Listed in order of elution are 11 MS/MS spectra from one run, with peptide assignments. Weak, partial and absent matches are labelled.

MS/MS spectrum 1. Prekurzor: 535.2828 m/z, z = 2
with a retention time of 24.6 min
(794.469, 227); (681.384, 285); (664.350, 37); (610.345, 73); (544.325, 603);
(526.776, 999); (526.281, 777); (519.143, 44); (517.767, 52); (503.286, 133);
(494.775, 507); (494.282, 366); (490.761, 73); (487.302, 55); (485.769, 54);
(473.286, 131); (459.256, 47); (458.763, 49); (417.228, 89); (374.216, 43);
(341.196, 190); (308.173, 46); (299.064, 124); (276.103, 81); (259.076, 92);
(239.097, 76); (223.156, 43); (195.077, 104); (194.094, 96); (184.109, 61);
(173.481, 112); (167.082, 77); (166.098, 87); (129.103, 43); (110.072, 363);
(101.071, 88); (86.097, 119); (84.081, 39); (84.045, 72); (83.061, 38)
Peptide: QM(ox)LHGLQRA
Conf.: 0.99
Close rivals: n/a
Mods: oxidation on M2 | Cleavages seen: 6 of 8 | Protein match: Double-strand-break repair protein rad21 homolog (RAD21, O60216) | Location: 562-570
Fragment annotation:
y(3)+ 374.216
y(4)+ 487.302
y(5)+ 544.325
y(6)+ 681.384
y(6)++ 341.196
y(7)+ 794.469
b(2)+ 276.103
b(8)++ 490.761
y(6)-NH3+ 664.350
b(2)-NH3+ 259.076
a(1)+ 101.071
prec-CH4SO++ 503.286
prec-H2O++ 526.281
prec-NH3++ 526.776
internal LHG 308.173
immonium Q-NH3 84.045
immonium L/I 86.097
immonium H 110.072

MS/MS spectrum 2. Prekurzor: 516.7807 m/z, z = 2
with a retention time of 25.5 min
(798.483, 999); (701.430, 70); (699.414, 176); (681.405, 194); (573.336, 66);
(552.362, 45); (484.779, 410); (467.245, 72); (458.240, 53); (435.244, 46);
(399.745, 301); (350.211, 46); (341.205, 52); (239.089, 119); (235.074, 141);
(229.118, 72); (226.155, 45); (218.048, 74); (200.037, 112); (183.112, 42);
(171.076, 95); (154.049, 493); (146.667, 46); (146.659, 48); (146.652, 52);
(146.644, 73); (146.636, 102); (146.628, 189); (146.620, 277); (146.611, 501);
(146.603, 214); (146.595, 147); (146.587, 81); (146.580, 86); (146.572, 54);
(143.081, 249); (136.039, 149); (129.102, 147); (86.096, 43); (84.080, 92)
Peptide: SM(ox)PKRGLEV
Conf.: 0.90
Close rivals: n/a
Mods: oxidation on M2 | Cleavages seen: 4 of 8 | Protein match: Coronin-1B (CORO1B, Q9BR76) | Location: 321-329
Fragment annotation:
y(5)+ 573.336
y(6)+ 701.430
y(7)+ 798.483
y(7)++ 399.745
b(2)+ 235.074
b(8)++ 458.240
y(2)-H2O+ 229.118
b(2)-CH4SO+ 171.076
prec-CH4SO++ 484.779
internal PKRGL 552.362
internal PKRGLE 681.405
immonium K-NH3 84.080
immonium L/I 86.096

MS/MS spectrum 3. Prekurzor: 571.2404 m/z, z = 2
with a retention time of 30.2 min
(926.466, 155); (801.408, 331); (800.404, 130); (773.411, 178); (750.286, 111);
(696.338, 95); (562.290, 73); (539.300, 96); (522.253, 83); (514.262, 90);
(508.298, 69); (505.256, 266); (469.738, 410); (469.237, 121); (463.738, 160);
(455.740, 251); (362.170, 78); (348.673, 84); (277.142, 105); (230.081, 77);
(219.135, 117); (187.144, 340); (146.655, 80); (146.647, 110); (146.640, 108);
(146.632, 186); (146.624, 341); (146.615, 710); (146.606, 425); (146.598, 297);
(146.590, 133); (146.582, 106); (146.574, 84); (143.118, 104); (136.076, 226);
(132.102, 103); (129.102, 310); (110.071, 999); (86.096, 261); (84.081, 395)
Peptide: none found

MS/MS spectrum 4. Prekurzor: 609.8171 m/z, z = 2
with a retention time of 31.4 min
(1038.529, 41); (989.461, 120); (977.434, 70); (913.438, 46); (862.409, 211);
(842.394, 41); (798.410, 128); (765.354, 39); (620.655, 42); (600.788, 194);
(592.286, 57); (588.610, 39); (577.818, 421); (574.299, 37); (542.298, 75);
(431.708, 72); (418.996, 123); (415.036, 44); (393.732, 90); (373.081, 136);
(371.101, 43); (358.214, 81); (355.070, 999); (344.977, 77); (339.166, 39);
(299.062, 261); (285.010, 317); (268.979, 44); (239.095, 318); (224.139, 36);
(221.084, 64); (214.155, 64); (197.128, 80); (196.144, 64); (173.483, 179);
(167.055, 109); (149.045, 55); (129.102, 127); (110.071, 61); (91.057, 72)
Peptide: not identified

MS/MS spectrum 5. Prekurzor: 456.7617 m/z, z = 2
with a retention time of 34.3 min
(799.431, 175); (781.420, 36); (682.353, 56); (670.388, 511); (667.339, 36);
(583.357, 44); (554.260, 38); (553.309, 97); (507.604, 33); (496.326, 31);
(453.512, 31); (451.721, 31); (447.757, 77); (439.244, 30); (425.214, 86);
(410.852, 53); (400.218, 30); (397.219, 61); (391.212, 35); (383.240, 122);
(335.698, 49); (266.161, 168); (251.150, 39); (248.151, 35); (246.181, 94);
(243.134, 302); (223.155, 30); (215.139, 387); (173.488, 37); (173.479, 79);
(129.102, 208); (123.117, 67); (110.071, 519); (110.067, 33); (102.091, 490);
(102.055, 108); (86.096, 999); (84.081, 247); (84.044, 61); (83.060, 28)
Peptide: LESSLHKV
Conf.: 0.98
Close rivals: n/a
Mods: none | Cleavages seen: 6 of 7 | Protein match: Breast cancer type 2 susceptibility protein (BRCA2, P51587) | Location: 2069-2076
Fragment annotation:
y(2)+ 246.181
y(3)+ 383.240
y(4)+ 496.326
y(5)+ 583.357
y(6)+ 670.388
y(6)++ 335.698
y(7)+ 799.431
y(7)++ 400.218
b(2)+ 243.134
b(6)+ 667.339
y(7)-H2O+ 781.420
y(7)-H2O++ 391.212
a(2)+ 215.139
prec-H2O++ 447.757
internal LH-CO 223.155
internal LH 251.150
internal HK 266.161
internal SSLH 425.214
immonium E-H2O 84.044
immonium K-NH3 84.081
immonium L/I 86.096
immonium E 102.055
immonium H 110.071

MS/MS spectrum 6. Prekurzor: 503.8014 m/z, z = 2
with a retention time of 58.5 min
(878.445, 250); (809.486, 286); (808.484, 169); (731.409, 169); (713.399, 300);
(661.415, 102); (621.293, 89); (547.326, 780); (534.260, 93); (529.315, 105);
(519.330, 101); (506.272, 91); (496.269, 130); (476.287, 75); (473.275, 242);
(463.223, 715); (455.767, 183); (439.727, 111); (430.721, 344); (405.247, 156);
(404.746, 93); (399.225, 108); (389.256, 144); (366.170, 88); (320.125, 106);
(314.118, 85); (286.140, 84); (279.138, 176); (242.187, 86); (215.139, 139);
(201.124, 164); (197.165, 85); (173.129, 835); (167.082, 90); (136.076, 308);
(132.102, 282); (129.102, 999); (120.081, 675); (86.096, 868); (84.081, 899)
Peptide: no reliable match

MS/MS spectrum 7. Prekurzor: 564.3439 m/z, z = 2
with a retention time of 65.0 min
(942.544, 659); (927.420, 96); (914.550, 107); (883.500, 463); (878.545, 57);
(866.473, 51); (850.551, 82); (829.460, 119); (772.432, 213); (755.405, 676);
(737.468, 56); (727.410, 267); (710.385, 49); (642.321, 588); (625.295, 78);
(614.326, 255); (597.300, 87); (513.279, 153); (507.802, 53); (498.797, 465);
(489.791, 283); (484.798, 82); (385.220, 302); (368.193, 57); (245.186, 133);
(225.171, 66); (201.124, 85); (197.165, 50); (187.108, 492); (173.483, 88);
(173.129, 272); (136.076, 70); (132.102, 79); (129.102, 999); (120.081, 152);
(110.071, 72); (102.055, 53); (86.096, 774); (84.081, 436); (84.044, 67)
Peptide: RLDQELKLI
Conf.: 0.98
Close rivals: n/a
Mods: none | Cleavages seen: 6 of 8 | Protein match: Small ribosomal subunit protein uS4 (RPS9, P46781) | Location: 24-32
Fragment annotation:
y(1)+ 132.102
y(2)+ 245.186
b(3)+ 385.220
b(4)+ 513.279
b(5)+ 642.321
b(6)+ 755.405
b(7)+ 883.500
b(8)++ 498.797
b(3)-NH3+ 368.193
b(5)-NH3+ 625.295
b(7)-NH3+ 866.473
b(8)-H2O++ 489.791
a(5)+ 614.326
a(6)+ 727.410
immonium E-H2O 84.044
immonium K-NH3 84.081
immonium L/I 86.096
immonium E 102.055

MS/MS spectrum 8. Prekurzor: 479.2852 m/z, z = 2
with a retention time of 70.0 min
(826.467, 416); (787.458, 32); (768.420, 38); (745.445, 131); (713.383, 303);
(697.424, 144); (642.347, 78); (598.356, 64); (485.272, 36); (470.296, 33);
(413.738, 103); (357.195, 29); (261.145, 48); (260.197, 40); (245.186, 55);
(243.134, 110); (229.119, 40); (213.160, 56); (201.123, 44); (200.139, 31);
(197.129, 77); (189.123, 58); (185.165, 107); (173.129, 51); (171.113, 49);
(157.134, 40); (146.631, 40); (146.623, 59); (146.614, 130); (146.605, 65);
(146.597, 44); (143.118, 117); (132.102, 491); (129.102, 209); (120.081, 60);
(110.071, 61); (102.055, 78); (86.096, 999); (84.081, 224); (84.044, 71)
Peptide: no peptide assigned

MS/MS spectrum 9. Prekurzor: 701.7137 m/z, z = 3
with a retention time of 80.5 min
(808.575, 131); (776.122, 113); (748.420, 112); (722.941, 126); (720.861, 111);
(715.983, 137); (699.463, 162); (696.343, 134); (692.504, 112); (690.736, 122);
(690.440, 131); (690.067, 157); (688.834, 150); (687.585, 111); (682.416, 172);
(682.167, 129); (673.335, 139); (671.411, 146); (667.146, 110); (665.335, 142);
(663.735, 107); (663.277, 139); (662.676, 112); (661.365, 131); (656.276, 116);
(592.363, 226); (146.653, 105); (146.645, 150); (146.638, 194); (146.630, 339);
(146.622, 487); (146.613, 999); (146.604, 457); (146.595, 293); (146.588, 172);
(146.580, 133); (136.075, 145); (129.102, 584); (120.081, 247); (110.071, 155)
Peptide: unknown

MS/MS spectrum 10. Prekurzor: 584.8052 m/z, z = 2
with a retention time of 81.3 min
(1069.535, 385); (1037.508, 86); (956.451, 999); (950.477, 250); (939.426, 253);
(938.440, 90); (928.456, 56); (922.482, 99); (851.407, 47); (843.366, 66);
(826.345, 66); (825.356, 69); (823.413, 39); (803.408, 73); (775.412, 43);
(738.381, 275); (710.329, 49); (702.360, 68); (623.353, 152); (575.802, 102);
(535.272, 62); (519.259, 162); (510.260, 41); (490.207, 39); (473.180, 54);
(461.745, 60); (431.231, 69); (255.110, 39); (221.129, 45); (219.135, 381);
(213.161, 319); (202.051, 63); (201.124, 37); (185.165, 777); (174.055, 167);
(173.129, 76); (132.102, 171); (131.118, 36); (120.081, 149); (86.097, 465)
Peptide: no reliable match

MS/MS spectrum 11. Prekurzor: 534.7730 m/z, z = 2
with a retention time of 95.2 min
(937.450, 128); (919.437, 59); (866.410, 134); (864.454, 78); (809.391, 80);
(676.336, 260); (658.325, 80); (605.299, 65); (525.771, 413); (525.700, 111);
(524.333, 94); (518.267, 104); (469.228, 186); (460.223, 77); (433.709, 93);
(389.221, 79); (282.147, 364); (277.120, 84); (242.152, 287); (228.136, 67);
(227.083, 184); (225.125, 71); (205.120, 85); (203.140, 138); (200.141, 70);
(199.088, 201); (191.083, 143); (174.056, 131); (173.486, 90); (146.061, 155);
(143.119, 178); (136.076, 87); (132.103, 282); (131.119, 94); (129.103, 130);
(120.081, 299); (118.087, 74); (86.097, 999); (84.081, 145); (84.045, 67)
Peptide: no reliable match

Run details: Derived from Homo sapiens. Experimental condition: run type: fraction series; strain: SK-N-MC expressing HLA-A*02:01; material: cells; health: Ewing sarcoma; treatment: interferon gamma; dose: 100 IU/mL; time: 24 h; extract: HLA class I peptides (bb7.2 immunoprecipitation); fraction: 4. The workflow contained no protease digestion step. Instrument: Orbitrap Fusion, HCD.